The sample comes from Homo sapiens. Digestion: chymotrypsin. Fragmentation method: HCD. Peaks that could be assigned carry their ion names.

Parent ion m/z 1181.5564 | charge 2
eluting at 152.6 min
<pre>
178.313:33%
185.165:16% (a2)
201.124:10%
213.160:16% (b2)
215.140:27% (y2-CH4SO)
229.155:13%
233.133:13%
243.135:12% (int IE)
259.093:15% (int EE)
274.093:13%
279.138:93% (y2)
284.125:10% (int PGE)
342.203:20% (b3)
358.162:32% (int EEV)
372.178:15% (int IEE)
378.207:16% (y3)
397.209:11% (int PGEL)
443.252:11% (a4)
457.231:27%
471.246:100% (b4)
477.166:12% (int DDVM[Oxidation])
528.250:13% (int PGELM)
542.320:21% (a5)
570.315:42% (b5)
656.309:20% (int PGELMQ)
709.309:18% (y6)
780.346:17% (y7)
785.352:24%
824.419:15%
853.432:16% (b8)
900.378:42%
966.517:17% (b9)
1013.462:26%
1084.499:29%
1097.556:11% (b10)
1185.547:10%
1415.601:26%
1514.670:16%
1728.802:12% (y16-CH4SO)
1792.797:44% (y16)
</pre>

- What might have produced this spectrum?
  VIEEVPGELMQEDLATDDVM[Oxidation]L (prob. 99%)

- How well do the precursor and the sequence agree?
  Calculated m/z: 1181.5556; error: +0.6 ppm.

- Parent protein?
  Gelsolin (GSN, P06396), residues 680 to 700; number of other genes with the same peptide: 1.